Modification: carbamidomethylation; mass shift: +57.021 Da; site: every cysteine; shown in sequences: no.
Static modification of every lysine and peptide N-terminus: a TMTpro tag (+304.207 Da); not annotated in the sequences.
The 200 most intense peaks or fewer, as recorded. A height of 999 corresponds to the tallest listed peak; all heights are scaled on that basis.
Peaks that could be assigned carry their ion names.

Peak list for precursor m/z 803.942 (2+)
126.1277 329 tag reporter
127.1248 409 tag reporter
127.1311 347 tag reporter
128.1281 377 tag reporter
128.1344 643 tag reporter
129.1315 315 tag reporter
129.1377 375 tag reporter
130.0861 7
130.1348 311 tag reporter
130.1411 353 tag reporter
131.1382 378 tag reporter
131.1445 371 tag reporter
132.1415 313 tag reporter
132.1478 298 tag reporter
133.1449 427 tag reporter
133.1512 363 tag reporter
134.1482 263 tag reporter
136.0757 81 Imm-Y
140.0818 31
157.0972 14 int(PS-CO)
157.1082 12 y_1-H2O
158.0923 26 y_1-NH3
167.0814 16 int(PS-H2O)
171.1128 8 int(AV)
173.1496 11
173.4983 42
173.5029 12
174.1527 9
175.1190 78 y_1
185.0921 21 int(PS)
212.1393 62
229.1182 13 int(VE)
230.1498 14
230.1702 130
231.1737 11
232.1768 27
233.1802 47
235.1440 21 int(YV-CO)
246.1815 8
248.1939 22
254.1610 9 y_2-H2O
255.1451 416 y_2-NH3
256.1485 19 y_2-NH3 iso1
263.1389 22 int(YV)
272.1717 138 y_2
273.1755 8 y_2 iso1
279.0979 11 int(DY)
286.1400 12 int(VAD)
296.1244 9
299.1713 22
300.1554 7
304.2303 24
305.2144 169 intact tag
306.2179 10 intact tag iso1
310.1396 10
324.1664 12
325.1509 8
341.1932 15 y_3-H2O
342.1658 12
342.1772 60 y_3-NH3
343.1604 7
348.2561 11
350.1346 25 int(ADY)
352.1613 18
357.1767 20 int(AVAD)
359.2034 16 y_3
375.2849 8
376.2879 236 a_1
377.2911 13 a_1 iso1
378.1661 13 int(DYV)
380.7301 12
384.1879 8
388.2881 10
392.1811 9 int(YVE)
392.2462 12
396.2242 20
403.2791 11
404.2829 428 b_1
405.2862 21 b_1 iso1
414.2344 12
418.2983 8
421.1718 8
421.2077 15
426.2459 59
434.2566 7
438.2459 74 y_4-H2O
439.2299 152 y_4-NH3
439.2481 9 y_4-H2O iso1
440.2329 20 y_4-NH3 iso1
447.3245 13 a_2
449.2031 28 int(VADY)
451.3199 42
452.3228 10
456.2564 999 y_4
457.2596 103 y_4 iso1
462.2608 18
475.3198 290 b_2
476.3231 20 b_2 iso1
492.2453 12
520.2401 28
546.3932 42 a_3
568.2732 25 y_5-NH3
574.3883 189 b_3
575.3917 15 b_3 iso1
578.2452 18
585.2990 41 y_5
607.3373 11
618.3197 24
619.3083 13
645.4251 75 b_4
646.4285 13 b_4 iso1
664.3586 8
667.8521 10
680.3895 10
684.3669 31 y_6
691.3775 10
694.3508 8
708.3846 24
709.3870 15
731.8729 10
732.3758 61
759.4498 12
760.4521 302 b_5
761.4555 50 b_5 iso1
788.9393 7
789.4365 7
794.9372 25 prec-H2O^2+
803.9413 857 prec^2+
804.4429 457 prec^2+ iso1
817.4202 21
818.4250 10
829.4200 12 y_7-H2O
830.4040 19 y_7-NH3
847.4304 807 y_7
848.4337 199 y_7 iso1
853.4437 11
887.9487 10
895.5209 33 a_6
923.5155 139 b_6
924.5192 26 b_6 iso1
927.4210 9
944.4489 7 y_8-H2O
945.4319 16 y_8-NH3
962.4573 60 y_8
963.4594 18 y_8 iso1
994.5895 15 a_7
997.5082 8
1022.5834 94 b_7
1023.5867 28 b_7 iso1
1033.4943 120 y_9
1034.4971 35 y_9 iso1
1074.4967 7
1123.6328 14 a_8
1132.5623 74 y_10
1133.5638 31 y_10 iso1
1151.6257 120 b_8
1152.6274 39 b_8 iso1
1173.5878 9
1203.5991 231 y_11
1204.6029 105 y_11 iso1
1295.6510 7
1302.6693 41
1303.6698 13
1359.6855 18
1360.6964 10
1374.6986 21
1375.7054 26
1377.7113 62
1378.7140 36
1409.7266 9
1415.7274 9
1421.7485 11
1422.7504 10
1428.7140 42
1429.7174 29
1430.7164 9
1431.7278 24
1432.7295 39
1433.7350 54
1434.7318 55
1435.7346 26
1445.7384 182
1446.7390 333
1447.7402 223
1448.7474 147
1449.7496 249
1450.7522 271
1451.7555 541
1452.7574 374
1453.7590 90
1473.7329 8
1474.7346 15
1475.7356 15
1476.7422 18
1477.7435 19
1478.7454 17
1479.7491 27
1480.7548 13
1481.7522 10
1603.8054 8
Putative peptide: VAVADYVEPSPR (0.99)
Molecular formula: C66[13C]7H116N16[15N]2O22 | Share of listed intensity explained: 76% | Backbone bonds with an ion: 11 of 11 | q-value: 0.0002 | Protein: Thioredoxin reductase 2, mitochondrial (Txnrd2, Q9Z0J5) | Residues: 67-78 | Species: Rattus norvegicus | Observed mass: 1605.869 Da | Residues the ladder does not order: none

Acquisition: Taxon: Rattus norvegicus. Sample details: material: whole brain. The protease here was trypsin. MS2 spectra: HCD, acquired on Orbitrap Fusion.